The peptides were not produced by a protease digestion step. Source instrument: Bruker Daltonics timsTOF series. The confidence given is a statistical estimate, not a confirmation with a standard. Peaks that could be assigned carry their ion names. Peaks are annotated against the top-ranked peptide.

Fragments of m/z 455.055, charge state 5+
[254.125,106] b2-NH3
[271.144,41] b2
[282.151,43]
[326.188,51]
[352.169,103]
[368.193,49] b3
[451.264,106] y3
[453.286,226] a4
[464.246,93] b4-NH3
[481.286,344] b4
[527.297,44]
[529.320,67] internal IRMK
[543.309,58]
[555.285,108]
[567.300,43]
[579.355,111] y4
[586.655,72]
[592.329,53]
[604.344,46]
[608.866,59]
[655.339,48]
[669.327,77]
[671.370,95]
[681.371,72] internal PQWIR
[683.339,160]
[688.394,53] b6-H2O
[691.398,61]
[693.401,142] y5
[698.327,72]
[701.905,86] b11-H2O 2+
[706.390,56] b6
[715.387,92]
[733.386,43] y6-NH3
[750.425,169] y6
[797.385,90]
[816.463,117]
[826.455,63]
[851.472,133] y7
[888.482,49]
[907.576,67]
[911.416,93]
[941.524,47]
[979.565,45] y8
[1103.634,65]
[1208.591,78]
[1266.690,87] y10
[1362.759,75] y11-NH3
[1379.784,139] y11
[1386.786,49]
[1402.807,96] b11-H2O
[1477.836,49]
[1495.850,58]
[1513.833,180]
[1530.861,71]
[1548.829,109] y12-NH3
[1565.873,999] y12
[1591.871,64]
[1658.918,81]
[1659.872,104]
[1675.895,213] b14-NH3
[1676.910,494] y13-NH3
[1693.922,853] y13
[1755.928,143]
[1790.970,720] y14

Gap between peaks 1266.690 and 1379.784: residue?
The distance between the peaks is 113.094, which fits the residue mass of leucine or isoleucine (L/I), 113.084.

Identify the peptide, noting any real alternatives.
NRPIPQWIRMKTGNKIRY
Posterior probability: 0.99

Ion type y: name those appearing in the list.
y3, y4, y5, y6, y7, y8, y10, y11, y12, y13 and y14.

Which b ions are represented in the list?
b2, b3, b4 and b6.

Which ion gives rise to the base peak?
m/z 1565.873 is identified as y12, representing the last 12 residues (WIRMKTGNKIRY), charge 1+.